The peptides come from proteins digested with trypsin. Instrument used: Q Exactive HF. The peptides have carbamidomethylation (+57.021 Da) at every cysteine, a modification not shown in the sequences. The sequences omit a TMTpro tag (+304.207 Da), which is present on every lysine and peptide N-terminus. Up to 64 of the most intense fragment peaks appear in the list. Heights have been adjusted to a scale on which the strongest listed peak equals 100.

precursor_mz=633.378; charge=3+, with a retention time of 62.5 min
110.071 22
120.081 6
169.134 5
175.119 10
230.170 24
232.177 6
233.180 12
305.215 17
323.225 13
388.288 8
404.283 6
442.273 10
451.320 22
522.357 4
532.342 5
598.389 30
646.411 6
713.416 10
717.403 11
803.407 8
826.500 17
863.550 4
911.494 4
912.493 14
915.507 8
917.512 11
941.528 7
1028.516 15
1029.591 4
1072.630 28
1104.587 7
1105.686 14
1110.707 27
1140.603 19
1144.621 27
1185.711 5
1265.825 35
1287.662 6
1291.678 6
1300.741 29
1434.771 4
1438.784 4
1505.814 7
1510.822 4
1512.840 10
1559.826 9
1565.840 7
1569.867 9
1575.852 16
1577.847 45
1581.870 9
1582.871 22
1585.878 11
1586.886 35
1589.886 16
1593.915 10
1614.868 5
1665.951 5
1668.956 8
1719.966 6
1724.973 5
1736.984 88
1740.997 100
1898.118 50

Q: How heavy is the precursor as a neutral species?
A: 1897.112 Da, which is the difference m/z − 1.00728 multiplied by 3.

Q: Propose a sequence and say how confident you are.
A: GKYDLDFK
Estimated confidence: firm

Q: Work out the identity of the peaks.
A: 451.32 = y1 +K, 598.39 = y2 +F, 713.42 = y3 +D, 826.50 = y4 +L, 941.53 = y5 +D, 1104.59 = y6 +Y, 1072.63 = b4, 1185.71 = b5 +L, 1300.74 = b6 +D, 1898.12 = precursor, 120.08 = imm. F, 305.22 = tag ion

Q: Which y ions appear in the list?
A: y1, y2, y3, y4, y5 and y6.

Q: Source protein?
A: Gamma-enolase (Eno2, P07323), residues 255 to 262 (other genes whose proteins hold it: 6).

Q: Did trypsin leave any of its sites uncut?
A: Yes: after K2 (1 in all).

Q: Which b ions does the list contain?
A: b4, b5 and b6.